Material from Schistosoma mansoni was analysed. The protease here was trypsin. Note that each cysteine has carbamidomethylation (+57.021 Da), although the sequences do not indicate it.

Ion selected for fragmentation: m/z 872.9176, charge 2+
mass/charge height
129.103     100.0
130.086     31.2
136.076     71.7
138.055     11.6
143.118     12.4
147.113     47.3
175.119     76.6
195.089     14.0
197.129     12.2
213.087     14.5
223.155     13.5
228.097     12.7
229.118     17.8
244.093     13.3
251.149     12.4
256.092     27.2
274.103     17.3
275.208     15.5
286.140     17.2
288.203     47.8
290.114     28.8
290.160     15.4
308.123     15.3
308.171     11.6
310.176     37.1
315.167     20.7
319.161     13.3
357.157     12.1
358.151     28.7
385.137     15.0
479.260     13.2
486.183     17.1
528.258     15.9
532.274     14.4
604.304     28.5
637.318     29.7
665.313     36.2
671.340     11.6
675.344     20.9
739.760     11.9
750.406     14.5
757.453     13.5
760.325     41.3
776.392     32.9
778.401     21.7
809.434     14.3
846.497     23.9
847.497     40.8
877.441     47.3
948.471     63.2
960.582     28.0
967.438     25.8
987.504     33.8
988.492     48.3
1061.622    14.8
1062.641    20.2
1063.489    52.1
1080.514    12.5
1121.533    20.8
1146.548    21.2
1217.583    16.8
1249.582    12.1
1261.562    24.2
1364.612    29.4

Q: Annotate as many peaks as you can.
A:
y1: 147.11
y2: 310.18
y8: 967.44
y9: 1080.51
y10: 1217.58
b3: 308.17
b5: 528.26
b6: 665.31
b7: 778.40
b10: 1121.53
b12: 1364.61
y1-H2O: 129.10
y1-NH3: 130.09
y9-NH3: 1063.49
b3-H2O: 290.16
b9-H2O: 988.49
a2: 143.12
a6: 637.32
a7: 750.41
HGY internal: 358.15
HILD internal: 479.26
imm Y: 136.08

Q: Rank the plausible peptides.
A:
1. IGHGYHILDDENAYK (confidence 0.99)

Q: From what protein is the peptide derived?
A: Adenosine deaminase (A0A3Q0KEH2), residues 224 to 238.

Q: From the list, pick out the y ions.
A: y1, y2, y8, y9 and y10.

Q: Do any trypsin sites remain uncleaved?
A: No missed sites.